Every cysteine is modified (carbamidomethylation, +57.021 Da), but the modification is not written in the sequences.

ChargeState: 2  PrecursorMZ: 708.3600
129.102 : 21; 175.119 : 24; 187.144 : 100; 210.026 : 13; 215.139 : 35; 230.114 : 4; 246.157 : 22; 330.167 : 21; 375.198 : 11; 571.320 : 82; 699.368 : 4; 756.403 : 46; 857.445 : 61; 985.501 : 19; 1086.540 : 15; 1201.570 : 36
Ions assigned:
  175.119 y1+ +R
  246.157 y2+ +A
  375.198 y3+ +E
  571.320 y5+ +PV
  699.368 y6+ +Q
  756.403 y7+ +G
  857.445 y8+ +T
  985.501 y9+ +Q
  1086.540 y10+ +T
  1201.570 y11+ +D
  215.139 b2+ +TL
  330.167 b3+ +D
  187.144 a2+
  230.114 int(TQ)
Best match: TLDTQTGQPVEAR (prob. 99%)
Elemental formula: C58H98N18O23 | Theoretical neutral mass: 1414.7052 Da | Precursor error: +0.2 ppm | Share of listed intensity explained: 93% | Bond coverage: 10 of 12 | Protein: Peptidase (PP_4610, Q88E58) | Residues: 106-118 | Precursor neutral mass: 1414.705 Da | Order taken from the database: T1-L2, P9-V10

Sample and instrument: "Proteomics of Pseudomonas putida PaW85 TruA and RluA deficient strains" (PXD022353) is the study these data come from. The sample under study is from Pseudomonas putida KT2440. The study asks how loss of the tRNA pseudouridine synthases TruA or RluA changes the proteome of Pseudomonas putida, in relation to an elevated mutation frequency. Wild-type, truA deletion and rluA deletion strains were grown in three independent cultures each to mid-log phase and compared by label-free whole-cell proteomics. Digestion of the proteins employed trypsin. The instrument in this experiment was LTQ Orbitrap XL.